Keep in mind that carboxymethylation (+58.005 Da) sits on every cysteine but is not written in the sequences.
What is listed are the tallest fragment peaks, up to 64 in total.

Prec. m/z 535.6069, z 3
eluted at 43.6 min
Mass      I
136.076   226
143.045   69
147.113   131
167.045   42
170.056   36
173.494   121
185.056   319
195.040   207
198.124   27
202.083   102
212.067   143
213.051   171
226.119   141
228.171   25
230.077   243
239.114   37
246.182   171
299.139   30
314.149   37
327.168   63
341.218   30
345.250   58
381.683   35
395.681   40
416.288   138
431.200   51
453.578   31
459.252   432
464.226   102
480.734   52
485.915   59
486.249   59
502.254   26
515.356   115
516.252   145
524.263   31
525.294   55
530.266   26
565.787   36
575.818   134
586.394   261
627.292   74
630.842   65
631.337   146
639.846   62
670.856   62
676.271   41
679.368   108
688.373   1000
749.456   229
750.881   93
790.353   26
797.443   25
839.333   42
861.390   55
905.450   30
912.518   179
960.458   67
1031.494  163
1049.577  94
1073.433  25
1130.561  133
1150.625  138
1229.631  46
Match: DNPQTHYYAVAVVK (very strong, 99%)
Calculated mass: 1603.7995 Da; Intensity explained: 71%; Neutral mass: 1603.799 Da
Fragment annotation: Y immonium = 136.076; y1 = 147.113; int PQ-CO = 198.124; a2 = 202.083; b2-H2O = 212.067; b2-NH3 = 213.051; int PQ = 226.119; y2-H2O = 228.171; b2 = 230.077; int TH = 239.114; y2 = 246.182; a3 = 299.139; int PQT = 327.168; int AVAV = 341.218; y3 = 345.250; y4 = 416.288; y12³⁺ = 459.252; int PQTH = 464.226; y5 = 515.356; y9²⁺ = 525.294; y10²⁺ = 575.818; y6 = 586.394; int PQTHY = 627.292; y11-H2O²⁺ = 630.842; y11-NH3²⁺ = 631.337; y11²⁺ = 639.846; b6-NH3 = 676.271; y12-H2O²⁺ = 679.368; y12²⁺ = 688.373; y7 = 749.456; int PQTHYY = 790.353; b7-NH3 = 839.333; y8 = 912.518; y9 = 1049.577; b9-NH3 = 1073.433; y10 = 1150.625

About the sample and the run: Sample from Sus scrofa. Protease used: trypsin. Instrument: Orbitrap Fusion.